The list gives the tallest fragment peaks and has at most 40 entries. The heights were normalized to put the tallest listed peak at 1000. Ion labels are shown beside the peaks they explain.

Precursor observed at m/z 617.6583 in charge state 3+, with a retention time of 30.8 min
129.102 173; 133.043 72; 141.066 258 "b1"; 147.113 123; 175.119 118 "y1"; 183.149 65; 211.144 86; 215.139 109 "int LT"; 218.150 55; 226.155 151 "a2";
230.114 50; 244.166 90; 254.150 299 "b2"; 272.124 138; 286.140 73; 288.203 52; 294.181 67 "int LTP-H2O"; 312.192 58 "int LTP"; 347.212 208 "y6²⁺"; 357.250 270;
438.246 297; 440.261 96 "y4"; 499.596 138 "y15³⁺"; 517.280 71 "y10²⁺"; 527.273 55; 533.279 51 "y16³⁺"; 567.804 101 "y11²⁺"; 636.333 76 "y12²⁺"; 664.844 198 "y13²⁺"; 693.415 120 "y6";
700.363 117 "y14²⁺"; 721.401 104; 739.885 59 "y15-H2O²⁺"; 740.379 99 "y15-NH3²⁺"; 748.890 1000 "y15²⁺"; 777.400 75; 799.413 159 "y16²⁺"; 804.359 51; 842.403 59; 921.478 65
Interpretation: [Carbamyl]-PLTPAGHTGGPEPRPPAR
ID confidence: 0.99
Formula: C80H127N27O24; Calculated monoisotopic mass: 1849.9547 Da; Share of listed intensity explained: 65%; Protein match: BSD domain-containing protein 1 (BSDC1, Q9NW68); Position in protein: 336-353; Stretches of unproven order: G9-E12, P13-R14, P15-A17

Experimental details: Sample from Homo sapiens. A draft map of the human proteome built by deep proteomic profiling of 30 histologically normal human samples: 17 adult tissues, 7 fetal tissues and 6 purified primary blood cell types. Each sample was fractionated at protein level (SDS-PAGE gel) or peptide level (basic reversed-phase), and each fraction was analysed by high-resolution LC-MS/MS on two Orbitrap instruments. The sample: clinical group: histologically normal; time: adult; material: CD4+ T cells; extract: basic reversed-phase peptide fractionation; method: basic reversed-phase fractionation, LTQ Orbitrap Elite; fraction: 02. Digested with trypsin. Fragmentation technique: HCD.